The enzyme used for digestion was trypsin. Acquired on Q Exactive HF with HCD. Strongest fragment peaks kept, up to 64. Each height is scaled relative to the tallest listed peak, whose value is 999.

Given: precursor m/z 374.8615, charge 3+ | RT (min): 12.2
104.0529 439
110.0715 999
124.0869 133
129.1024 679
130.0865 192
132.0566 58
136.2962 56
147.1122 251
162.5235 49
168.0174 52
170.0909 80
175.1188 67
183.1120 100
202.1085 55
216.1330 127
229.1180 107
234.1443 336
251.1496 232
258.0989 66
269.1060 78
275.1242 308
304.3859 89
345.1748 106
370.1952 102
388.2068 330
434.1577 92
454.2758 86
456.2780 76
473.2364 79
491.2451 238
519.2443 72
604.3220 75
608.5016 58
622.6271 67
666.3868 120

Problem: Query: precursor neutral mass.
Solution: 1121.563 Da, which is the difference m/z − 1.00728 multiplied by 3.

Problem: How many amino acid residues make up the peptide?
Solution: Residues: 9.

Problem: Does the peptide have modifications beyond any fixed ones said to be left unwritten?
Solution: No.

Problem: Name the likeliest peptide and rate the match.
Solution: LHHMIEQSK (very high)

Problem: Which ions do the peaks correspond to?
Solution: immonium M 104.0529, immonium H 110.0715, y1-H2O 129.1024, y1-NH3 130.0865, y1 147.1122, y2-H2O 216.1330, y2 234.1443, b2 251.1496, internal HM 269.1060, internal HH 275.1242, y3-NH3 345.1748, b3-H2O 370.1952, b3 388.2068, y4-H2O 473.2364, y4 491.2451, b4 519.2443, y5 604.3220